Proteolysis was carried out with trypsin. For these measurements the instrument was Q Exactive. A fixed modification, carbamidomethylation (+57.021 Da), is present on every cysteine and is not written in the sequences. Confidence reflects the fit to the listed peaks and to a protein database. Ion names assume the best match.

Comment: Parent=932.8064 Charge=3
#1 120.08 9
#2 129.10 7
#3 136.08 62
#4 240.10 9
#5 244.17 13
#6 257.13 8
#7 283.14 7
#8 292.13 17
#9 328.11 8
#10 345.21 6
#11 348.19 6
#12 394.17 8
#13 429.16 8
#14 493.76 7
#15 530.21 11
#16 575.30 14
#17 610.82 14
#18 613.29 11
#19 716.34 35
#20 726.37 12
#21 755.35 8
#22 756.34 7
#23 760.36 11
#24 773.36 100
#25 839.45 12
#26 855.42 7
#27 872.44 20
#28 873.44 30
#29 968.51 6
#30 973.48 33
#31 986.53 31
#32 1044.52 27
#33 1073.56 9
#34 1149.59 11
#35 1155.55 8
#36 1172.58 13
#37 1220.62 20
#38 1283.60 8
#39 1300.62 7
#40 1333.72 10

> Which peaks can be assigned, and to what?
y2 (244.17), y3 (345.21), y6 (716.34), y7 (773.36), y8 (872.44), y9 (973.48), y10 (1044.52), y11 (1172.58), y12 (1300.62), b7 (760.36), b8 (873.44), b9 (986.53), b10 (1149.59), b11 (1220.62), b12 (1333.72), y1-H2O (129.10), y7-H2O (755.35), y7-NH3 (756.34), y11-NH3 (1155.55), y12-NH3 (1283.60), b8-H2O (855.42), b9-H2O (968.51), int. QQ (257.13), int. YQ (292.13), int. PDD (328.11), int. LYA (348.19), int. PDDT (429.16), int. PDDTAL (613.29), immonium F (120.08), immonium Y (136.08)

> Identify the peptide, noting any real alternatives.
FPDDTALLLYALYQQATVGPCNTPK
How sure: confident, 98%
Alternatives: -

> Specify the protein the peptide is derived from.
Acyl-CoA-binding domain-containing protein 4 (ACBP4, Q9MA55), residues 39 to 63; the same sequence is also encoded elsewhere (other genes: 4).